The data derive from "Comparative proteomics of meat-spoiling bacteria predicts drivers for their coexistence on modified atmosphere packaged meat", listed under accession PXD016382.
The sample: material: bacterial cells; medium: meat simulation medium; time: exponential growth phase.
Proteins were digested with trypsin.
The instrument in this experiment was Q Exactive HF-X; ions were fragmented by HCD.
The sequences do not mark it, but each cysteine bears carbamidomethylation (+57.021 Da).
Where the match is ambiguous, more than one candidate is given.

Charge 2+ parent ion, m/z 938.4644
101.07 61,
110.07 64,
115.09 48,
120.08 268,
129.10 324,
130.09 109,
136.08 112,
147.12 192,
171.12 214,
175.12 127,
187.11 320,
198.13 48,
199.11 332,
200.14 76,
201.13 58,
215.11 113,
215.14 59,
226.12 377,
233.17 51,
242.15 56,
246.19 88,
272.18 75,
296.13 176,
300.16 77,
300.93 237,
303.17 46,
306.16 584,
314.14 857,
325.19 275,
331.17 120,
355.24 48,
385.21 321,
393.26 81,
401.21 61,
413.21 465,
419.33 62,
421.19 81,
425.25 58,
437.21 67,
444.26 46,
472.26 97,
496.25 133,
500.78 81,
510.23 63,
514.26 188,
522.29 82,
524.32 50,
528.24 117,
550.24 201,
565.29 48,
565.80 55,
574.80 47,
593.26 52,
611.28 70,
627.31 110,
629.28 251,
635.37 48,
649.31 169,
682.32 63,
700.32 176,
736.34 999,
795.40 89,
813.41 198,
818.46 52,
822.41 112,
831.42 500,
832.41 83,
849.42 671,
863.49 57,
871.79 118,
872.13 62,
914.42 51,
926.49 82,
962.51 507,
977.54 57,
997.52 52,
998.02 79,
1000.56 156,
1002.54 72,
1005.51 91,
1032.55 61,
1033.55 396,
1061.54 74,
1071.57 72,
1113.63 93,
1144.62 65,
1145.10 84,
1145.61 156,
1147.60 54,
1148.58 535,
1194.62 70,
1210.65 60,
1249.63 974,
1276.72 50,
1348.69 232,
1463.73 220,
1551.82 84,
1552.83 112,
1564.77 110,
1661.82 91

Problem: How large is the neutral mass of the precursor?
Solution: (m/z − 1.00728) × 2 = 1874.914 Da.

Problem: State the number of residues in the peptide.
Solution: It contains 17 residues.

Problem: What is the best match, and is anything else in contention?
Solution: DVPTDVTDALISVEDMR
Match probability: 99%

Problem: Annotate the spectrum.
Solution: 171.12 [int. PT-CO]; 175.12 [y(1)]; 187.11 [a(2)]; 199.11 [int. PT]; 201.13 [int. VT]; 215.11 [b(2)]; 296.13 [int. PTD-H2O]; 300.16 [int. DAL]; 306.16 [y(2)]; 314.14 [int. PTD]; 385.21 [a(4)]; 401.21 [int. TDAL]; 413.21 [b(4)]; 421.19 [y(3)]; 510.23 [b(5)-H2O]; 514.26 [int. PTDVT]; 528.24 [b(5)]; 550.24 [y(4)]; 627.31 [b(6)]; 629.28 [int. PTDVTD]; 649.31 [y(5)]; 736.34 [y(6)]; 822.41 [y(15)-H2O²⁺]; 831.42 [y(15)²⁺]; 849.42 [y(7)]; 914.42 [b(9)]; 962.51 [y(8)]; 1033.55 [y(9)]; 1148.58 [y(10)]; 1249.63 [y(11)]; 1348.69 [y(12)]; 1463.73 [y(13)]; 1564.77 [y(14)]; 1661.82 [y(15)]
Further peaks fit a co-eluting peptide: KAPQVFFAGNSISSTYLHDLIEFVK (3+), giving 147.12 [y(1)]; 200.14 [b(2)]; 246.19 [y(2)]; 393.26 [y(3)]; 425.25 [b(4)]; 524.32 [b(5)]; 818.46 [b(7)]; 863.49 [y(7)]; 1000.56 [y(8)]; 1147.60 [b(11)]; 1276.72 [y(10)]; 1551.82 [y(13)]